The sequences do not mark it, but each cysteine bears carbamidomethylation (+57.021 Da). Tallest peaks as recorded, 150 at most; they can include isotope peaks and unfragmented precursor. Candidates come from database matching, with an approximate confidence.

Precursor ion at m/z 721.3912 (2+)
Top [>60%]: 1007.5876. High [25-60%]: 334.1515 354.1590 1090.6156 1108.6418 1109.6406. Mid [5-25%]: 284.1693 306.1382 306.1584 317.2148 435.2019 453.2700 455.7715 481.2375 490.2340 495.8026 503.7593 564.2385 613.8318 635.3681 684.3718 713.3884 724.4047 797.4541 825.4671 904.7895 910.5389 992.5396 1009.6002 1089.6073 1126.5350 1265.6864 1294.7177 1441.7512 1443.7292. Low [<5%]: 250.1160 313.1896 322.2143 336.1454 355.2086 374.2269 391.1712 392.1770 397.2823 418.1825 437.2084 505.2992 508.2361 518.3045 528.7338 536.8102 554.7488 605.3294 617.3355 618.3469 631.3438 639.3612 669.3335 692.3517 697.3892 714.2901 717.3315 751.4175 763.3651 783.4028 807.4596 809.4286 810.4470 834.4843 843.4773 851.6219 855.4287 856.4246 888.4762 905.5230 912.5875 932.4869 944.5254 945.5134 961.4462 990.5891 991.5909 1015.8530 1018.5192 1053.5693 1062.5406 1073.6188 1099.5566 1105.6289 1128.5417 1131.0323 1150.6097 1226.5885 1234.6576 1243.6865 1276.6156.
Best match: FWTPLLESLAHK
Chance of being right: 90%
Mass error: -6.0 ppm
Bonds covered: 8 of 11
Protein match: GDH/6PGL endoplasmic bifunctional protein (H6PD, O95479)
Protein's organism: Homo sapiens
Precursor neutral mass: 1440.768 Da
Fragment matches:
* 284.1693 = y_2
* 306.1584 = a_2
* 334.1515 = b_2
* 355.2086 = y_3
* 435.2019 = b_3
* 453.2700 = internal-PLLE
* 455.7715 = y_8++
* 684.3718 = y_6
* 797.4541 = y_7
* 910.5389 = y_8
* 1007.5876 = y_9
* 1090.6156 = y_10-H2O
* 1108.6418 = y_10
* 1109.6406 = y_10 isotope
* 1294.7177 = y_11

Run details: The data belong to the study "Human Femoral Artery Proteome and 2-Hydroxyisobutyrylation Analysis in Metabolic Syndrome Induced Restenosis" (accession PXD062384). The sample was sourced from Homo sapiens. Protein cleavage by trypsin. Instrument of acquisition: timsTOF Pro. The software merged each recognised isotope cluster into one peak at charge 1.